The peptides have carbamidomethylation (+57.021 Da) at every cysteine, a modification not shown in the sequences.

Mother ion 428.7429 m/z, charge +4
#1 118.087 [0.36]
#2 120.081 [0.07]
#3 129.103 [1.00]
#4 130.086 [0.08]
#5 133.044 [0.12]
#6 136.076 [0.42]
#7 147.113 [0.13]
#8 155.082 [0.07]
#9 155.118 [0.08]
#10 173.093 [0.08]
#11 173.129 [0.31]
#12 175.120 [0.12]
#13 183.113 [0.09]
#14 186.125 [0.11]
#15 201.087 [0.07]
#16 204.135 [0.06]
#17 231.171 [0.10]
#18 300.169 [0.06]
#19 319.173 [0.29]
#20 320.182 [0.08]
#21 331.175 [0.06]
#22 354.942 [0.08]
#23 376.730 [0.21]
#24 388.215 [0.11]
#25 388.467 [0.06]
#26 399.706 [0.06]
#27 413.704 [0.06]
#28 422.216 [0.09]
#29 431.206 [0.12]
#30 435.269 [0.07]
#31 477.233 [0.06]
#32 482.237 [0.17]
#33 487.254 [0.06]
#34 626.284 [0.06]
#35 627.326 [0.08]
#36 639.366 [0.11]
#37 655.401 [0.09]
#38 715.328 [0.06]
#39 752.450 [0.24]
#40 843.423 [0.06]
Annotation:
* 129.103 = y1-18
* 130.086 = y1-17
* 147.113 = y1
* 173.093 = a2
* 201.087 = b2
* 626.284 = b6-18
* 715.328 = b7
Best hit: AEGKEEAPGKKPMLVK
Match confidence: weak, 60%
Close rivals: anything else [weak, 40%]
Measured neutral mass: 1710.942 Da

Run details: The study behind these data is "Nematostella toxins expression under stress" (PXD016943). Source organism: Nematostella vectensis. The study asks how abiotic stress affects venom (toxin) production in the sea anemone Nematostella vectensis from populations along a latitudinal cline. For proteomics, female polyps from a Massachusetts and a North Carolina population were exposed to a combined stress (heat, salinity, UV) or kept at control conditions, and their proteomes were compared by label-free quantification, with control and stress samples run in pairs and technical triplicates. Conditions of this sample: material: whole polyps (3 females pooled); strain: North Carolina population; treatment: control (20 °C, normal conditions). Proteins were digested with trypsin. Which instrument and fragmentation? Q Exactive and HCD.